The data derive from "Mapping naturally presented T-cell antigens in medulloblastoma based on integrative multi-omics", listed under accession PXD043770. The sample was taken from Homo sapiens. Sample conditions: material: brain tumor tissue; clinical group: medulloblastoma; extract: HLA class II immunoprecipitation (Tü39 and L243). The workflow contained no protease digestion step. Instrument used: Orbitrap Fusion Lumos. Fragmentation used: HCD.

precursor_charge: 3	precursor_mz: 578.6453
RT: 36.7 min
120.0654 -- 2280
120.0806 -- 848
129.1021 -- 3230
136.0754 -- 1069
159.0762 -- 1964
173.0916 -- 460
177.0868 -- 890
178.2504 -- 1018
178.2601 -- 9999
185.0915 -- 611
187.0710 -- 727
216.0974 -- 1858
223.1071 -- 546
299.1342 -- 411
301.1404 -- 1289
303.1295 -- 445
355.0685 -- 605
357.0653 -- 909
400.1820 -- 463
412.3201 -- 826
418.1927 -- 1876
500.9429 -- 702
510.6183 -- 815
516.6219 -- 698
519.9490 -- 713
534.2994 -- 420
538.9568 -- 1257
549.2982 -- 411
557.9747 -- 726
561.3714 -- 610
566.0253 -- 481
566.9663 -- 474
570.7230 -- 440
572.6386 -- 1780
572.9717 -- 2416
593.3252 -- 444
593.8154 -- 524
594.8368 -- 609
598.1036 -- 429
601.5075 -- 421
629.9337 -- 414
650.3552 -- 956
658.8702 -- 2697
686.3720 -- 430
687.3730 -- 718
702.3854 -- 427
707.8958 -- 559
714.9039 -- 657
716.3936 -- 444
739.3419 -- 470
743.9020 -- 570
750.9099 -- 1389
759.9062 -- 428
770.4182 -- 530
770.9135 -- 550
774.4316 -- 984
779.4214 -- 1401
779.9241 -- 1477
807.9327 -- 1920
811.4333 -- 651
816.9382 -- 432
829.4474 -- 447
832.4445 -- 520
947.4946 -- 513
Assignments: 120.0654 (y1), 177.0868 (y2), 418.1927 (y5), 774.4316 (y14^2), 516.6219 (y14^3), 187.0710 (b2), 947.4946 (b8), 594.8368 (b10^2), 658.8702 (b11^2), 750.9099 (b13^2), 779.4214 (b14^2), 807.9327 (b15^2), 216.0974 (y3-H2O), 303.1295 (y4-H2O), 400.1820 (y5-H2O), 185.0915 (b4-NH3^2), 650.3552 (b11-NH3^2), 770.9135 (b14-NH3^2), 159.0762 (a2), 572.6386 (precursor-H2O^3), 572.9717 (precursor-NH3^3), 299.1342 (int(PSGG)), 136.0754 (imm Y), 779.9241 (b14^2+i)
Best match: ADAKRYIEKIQPSGGT
Estimated probability: 90%
Mods: none; Precursor error: +1.9 ppm; Bonds covered: 7 of 15; Protein match: Inter-alpha-trypsin inhibitor heavy chain H2 (ITIH2, P19823); Neutral mass: 1732.914 Da; Residues the ladder does not order: A1-D2, A3-E8, K9-I10, P12-S13